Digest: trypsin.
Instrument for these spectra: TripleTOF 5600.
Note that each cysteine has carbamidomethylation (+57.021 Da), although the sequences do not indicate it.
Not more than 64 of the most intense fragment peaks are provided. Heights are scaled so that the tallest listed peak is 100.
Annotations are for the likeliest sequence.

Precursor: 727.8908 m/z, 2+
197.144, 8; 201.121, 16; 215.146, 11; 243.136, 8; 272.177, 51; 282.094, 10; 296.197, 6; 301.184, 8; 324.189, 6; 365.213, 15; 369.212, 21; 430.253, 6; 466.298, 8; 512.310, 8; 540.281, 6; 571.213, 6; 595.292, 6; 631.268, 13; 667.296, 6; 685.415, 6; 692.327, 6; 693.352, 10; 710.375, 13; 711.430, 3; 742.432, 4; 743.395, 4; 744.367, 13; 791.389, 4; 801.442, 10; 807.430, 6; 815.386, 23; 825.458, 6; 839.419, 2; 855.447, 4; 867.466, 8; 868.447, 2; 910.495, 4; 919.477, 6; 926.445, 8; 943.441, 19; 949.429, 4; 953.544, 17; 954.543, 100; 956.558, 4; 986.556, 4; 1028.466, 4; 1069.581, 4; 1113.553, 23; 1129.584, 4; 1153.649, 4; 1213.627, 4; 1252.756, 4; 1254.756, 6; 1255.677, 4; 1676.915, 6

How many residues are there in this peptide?
The peptide has 13 residues.

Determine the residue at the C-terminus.
Arginine, written R.

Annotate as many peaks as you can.
243.136 b2, 324.189 b3-H2O, 512.310 b5, 631.268 y5, 744.367 y6, 815.386 y7, 943.441 y8, 953.544 b9, 1113.553 y10

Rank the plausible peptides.
ELVGLQAIEDDPR
Confidence in the match: 99%

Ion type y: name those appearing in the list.
y5, y6, y7, y8 and y10.

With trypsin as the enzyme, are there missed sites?
There are none.

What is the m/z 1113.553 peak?
The peak at m/z 1113.553 is y10: the last 10 residues (GLQAIEDDPR), charge 1+.